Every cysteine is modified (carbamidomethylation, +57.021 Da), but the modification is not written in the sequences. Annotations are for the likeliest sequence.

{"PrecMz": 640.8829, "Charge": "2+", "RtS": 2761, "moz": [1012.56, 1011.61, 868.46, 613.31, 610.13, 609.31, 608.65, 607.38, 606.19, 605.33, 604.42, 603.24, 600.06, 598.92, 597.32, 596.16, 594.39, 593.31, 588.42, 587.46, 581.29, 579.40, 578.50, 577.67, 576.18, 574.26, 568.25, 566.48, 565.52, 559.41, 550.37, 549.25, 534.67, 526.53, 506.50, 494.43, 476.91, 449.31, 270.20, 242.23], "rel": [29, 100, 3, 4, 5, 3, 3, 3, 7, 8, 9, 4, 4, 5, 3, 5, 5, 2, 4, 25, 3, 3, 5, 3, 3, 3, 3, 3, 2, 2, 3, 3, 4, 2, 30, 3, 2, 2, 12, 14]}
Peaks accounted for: none
Matches: no reliable match

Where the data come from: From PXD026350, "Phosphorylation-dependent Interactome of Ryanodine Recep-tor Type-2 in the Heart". The biological material was derived from Mus musculus. Experimental condition: material: heart ventricle lysate; treatment: no antibody (beads only). Peptides were produced with trypsin as the protease. Measured on LTQ Orbitrap Discovery (CID). MS2 resolution: low (0.5 m/z tolerance).